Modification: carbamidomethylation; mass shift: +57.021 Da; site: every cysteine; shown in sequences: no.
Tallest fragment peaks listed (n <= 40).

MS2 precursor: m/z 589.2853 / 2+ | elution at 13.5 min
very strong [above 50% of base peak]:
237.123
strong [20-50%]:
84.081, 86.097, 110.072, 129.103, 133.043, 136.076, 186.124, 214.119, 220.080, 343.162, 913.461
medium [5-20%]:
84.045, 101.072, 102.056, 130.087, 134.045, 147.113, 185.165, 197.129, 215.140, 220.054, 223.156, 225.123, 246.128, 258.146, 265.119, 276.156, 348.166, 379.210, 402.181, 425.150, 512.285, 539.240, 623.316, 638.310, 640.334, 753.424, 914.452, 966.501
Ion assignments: {"147.11": "y1", "276.16": "y2", "512.29": "y4", "753.42": "y6", "913.46": "y7", "265.12": "b2", "425.15": "b3", "402.18": "b6²⁺", "129.10": "y1-H2O", "130.09": "y1-NH3", "258.15": "y2-H2O", "623.32": "y5-NH3", "237.12": "a2", "379.21": "LQH internal", "539.24": "CLQH internal", "84.05": "E-H2O immonium", "84.08": "K-NH3 immonium", "86.10": "L/I immonium", "101.07": "Q immonium", "102.06": "E immonium", "110.07": "H immonium", "133.04": "C(cam) immonium", "136.08": "Y immonium"}
Peptide call: TYCLQHVEK 99%
Modified residues: only the fixed ones
Molecular formula: C51H80N14O16S
Calculated monoisotopic mass: 1176.5597 Da
Intensity explained: 63%
Bond coverage: 6 of 8
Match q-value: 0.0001
Species: Saccharomyces cerevisiae
Measured neutral mass: 1176.556 Da
Residues whose order the peaks leave open: T1-Y2, L4-Q5

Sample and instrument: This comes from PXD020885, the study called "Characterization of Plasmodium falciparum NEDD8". Source species: Saccharomyces cerevisiae. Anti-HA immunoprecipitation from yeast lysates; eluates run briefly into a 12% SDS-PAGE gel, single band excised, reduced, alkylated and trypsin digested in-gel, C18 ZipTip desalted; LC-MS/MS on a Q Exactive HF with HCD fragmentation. Recorded for this sample: strain: BY4741; material: anti-HA immunoprecipitate of cell lysate; genotype: rub1 deletion expressing HA-tagged P. falciparum NEDD8; treatment: anti-HA immunoprecipitation; medium: YPD; extract: in-gel tryptic digest. Digestion of the proteins employed trypsin. MS2 spectra: HCD, acquired on Q Exactive HF.